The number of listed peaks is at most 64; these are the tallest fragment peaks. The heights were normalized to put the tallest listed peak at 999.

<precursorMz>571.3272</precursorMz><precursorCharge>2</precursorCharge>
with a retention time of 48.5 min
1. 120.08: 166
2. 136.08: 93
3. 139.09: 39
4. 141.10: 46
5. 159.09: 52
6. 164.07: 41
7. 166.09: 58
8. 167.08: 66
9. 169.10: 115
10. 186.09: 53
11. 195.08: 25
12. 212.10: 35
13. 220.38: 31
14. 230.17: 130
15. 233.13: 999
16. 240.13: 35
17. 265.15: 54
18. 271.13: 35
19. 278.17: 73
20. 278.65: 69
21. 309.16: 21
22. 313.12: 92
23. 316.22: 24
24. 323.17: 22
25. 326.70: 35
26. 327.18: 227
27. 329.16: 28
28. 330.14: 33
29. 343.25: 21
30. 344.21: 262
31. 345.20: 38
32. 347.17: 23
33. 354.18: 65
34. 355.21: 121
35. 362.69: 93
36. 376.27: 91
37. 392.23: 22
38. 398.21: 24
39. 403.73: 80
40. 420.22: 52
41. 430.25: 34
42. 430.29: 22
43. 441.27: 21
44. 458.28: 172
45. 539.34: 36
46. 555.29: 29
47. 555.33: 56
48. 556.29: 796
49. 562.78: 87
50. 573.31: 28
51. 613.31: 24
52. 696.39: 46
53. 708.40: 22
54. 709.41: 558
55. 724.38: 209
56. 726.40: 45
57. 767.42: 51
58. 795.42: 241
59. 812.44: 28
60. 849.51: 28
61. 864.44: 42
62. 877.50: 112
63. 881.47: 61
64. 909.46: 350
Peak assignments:
b5: 709.41
b2: 458.28
immonium F: 120.08
cleaved tag: 230.17
b7: 877.50
y1: 166.09
b3: 555.33
y2: 265.15
b1: 345.20
a7: 849.51
a2: 430.29
Peptide: (tmt)-DLPPGPAVF, confident
Modifications: a TMT 6/10/11-plex tag on the N-terminus
Theoretical neutral mass: 1140.6382 Da
Explained intensity: 21%
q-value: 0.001
Cleavage: one end was not made by the enzyme
Order taken from the database: P4-G5, P6-A7

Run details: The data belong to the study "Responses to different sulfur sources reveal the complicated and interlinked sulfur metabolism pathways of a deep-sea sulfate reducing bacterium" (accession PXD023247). The sample was sourced from Oceanidesulfovibrio marinus. Sample details: run type: fraction series; strain: CS1; material: cells. The enzyme used for digestion was trypsin. Precursors were fragmented using HCD; instrument: Q Exactive Plus.